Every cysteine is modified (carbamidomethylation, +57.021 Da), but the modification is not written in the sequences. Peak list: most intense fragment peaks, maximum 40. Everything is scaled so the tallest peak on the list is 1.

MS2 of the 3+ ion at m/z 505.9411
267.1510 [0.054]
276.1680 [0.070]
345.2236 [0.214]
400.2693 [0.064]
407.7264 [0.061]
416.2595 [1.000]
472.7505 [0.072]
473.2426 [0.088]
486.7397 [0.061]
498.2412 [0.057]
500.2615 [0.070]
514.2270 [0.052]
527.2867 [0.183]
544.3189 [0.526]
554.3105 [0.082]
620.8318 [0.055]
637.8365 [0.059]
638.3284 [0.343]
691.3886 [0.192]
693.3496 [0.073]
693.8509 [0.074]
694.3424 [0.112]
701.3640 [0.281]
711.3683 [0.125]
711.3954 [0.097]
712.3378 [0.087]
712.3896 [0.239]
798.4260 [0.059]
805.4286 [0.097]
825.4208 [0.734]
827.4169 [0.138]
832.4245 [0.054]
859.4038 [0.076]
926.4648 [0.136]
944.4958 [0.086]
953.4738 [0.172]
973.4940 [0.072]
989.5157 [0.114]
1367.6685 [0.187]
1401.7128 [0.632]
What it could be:
1. IQRPTDNFQAVAR (almost certain, 99%)
Calculated monoisotopic mass: 1514.7954 Da; Precursor mass error: +4.0 ppm; Backbone bonds with an ion: 6 of 12; Source protein: Membrane fusion protein (MFP) family protein (rsaE, A0A0H3C6E1); Residues: 6-18
Matched peaks: y(3) (345.2236); y(4) (416.2595); b(8)^2 (486.7397); parent-17^3 (500.2615); y(5)-17 (527.2867); y(5) (544.3189); y(11)^2 (637.8365); y(6) (691.3886); y(12)-17^2 (693.3496); y(12)-17^2 iso1 (693.8509); b(6)-17 (694.3424); b(6) (711.3683); y(7) (805.4286); b(7) (825.4208)

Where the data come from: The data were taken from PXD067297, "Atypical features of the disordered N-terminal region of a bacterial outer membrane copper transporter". organism=Caulobacter vibrioides NA1000. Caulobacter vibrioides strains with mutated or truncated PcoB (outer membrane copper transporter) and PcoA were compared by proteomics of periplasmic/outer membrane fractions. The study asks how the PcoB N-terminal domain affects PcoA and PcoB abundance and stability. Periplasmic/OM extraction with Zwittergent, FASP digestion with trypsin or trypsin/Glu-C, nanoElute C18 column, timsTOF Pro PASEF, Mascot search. Sample conditions: strain: NA1000; medium: PYE. Digestion of the proteins employed trypsin. Instrument for these spectra: timsTOF Pro.